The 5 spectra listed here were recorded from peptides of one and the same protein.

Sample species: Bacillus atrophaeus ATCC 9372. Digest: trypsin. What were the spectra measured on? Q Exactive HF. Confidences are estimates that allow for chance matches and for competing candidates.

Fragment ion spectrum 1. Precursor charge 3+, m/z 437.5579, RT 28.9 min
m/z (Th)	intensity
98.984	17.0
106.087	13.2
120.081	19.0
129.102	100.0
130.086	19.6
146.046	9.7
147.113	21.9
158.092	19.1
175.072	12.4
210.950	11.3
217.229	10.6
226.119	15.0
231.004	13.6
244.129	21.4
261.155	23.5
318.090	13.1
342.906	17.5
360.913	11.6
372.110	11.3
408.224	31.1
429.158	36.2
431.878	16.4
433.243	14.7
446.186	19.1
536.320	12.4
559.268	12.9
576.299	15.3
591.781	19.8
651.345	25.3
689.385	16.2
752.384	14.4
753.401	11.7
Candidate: KDSDLTDKFNK [secure, 99%]
Assigned peaks: y1 (147.113); y2 (261.155); y3 (408.224); y4 (536.320); y5 (651.345); y6 (752.384); y7^2+ (433.243); y10^2+ (591.781); b2 (244.129); b4 (446.186); b5 (559.268); y1-H2O (129.102); y1-NH3 (130.086); b2-H2O (226.119); b4-NH3 (429.158); prec-NH3^3+ (431.878); int(DSD) (318.090); immonium F (120.081)

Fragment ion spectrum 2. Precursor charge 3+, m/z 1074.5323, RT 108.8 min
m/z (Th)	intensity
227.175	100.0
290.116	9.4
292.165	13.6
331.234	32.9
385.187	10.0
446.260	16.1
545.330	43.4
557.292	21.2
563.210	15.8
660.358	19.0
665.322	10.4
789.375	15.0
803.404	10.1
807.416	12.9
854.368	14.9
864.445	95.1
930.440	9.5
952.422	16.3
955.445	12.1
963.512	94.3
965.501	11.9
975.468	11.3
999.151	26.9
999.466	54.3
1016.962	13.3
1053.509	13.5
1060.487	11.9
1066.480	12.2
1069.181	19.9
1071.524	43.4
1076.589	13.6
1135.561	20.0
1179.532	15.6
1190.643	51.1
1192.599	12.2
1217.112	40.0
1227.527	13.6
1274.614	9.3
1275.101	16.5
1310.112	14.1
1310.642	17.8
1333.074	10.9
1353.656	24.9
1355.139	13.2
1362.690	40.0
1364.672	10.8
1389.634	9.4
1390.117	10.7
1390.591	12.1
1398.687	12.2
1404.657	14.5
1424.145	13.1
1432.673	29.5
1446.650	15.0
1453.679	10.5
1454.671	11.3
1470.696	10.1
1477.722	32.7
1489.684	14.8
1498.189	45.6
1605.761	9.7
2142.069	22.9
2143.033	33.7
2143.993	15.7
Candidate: IIMGTSADYKPFEYKDGDNIVGFDVDLAK [secure, 99%]
Assigned peaks: y3 (331.234); y4 (446.260); y5 (545.330); y6 (660.358); y7 (807.416); y8 (864.445); y9 (963.512); y10 (1076.589); y11 (1190.643); y13 (1362.690); y14 (1477.722); y15^2+ (803.404); y19 (2142.069); y19^2+ (1071.524); y20^2+ (1135.561); y21^2+ (1217.112); y22^2+ (1274.614); y23^2+ (1310.112); y24^2+ (1353.656); y26^2+ (1432.673); y27^2+ (1498.189); b2 (227.175); b8 (789.375); b13 (1453.679); b16^2+ (930.440); y26-NH3^2+ (1424.145); y27-NH3^2+ (1489.684); int(MGT) (290.116); int(YK) (292.165); b13 isotope (1454.671)

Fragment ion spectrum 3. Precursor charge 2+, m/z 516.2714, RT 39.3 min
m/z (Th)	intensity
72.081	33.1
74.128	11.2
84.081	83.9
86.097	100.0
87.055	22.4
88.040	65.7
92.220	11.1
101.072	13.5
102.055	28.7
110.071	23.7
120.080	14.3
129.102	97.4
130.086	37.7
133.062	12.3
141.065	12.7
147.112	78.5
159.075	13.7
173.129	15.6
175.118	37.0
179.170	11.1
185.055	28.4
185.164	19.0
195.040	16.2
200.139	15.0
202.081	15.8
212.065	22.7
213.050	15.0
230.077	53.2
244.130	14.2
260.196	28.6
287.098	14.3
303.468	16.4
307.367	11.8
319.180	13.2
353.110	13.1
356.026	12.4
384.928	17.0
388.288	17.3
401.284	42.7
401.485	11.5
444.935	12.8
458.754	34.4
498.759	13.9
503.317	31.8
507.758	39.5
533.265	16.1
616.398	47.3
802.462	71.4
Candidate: DNGELDKLK [secure, 99%]
Assigned peaks: y1 (147.112); y2 (260.196); y3 (388.288); y4 (503.317); y5 (616.398); y7 (802.462); y8^2+ (458.754); b2 (230.077); b3 (287.098); y1-H2O (129.102); y1-NH3 (130.086); b2-H2O (212.065); b2-NH3 (213.050); a1 (88.040); a2 (202.081); prec-NH3^2+ (507.758); int(DK) (244.130); immonium K-NH3 (84.081); immonium L/I (86.097); immonium N (87.055); immonium E (102.055)

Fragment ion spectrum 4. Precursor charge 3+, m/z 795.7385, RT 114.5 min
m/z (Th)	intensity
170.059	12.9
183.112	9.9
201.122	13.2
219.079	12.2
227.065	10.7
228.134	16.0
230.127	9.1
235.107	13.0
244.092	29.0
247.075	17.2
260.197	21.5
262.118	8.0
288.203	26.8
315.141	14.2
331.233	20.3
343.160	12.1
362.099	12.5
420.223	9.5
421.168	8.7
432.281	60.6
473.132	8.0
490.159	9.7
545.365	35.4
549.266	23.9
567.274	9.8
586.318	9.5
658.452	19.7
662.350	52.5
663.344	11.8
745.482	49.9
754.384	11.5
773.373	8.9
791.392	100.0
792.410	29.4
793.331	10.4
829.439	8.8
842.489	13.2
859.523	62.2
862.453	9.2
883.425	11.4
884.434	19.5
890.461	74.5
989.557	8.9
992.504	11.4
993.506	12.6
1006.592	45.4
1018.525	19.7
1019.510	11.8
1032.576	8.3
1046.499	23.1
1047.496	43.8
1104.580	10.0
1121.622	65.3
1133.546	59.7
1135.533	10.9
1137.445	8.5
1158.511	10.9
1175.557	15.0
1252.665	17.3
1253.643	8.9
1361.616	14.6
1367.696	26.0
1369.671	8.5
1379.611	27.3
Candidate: KAGYEIEVQDMDFNSLITALK [secure, 99%]
Assigned peaks: y2 (260.197); y3 (331.233); y4 (432.281); y5 (545.365); y6 (658.452); y7 (745.482); y8 (859.523); y9 (1006.592); y10 (1121.622); y11 (1252.665); y12 (1367.696); b4 (420.223); b5 (549.266); b6 (662.350); b7 (791.392); b8 (890.461); b9 (1018.525); b10 (1133.546); b10^2+ (567.274); b12 (1379.611); y8-NH3 (842.489); y9-NH3 (989.557); b2-NH3 (183.112); int(SL) (201.122); int(DM-CO) (219.079); int(VQ) (228.134); int(QD) (244.092); int(DM) (247.075); int(FN) (262.118); int(VQD) (343.160); int(DMD) (362.099); int(AGYE) (421.168); int(QDMD) (490.159)

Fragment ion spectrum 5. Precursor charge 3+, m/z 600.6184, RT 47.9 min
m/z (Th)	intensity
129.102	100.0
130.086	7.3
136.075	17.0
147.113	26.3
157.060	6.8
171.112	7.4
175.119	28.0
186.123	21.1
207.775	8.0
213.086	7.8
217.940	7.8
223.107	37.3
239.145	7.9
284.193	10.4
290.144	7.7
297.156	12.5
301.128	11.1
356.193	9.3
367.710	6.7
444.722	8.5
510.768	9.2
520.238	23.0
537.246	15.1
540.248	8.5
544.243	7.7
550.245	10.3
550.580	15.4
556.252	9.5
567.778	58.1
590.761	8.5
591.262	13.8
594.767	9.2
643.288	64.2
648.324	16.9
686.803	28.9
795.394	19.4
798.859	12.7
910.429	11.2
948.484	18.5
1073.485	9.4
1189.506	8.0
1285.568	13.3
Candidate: GKELSPDYDFKTEDR [secure, 99%]
Assigned peaks: y1 (175.119); y2 (290.144); y4 (520.238); y5 (648.324); y6 (795.394); y7 (910.429); y8 (1073.485); y8^2+ (537.246); y9^2+ (594.767); y10 (1285.568); y10^2+ (643.288); y11^2+ (686.803); b2 (186.123); y13-H2O^2+ (798.859); b3-H2O (297.156); int(PD) (213.086); immonium Y (136.075)

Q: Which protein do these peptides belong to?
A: High affinity arginine ABC transporter binding lipoprotein (BATR1942_10300, A0ABM5LZ24).

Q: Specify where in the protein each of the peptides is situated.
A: IIMGTSADYKPFEYKDGDNIVGFDVDLAK (34-62), KAGYEIEVQDMDFNSLITALK (67-87), GKELSPDYDFKTEDR (152-166), KDSDLTDKFNK (222-232), DNGELDKLK (239-247).

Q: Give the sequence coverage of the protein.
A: 85 of its 255 residues (33%).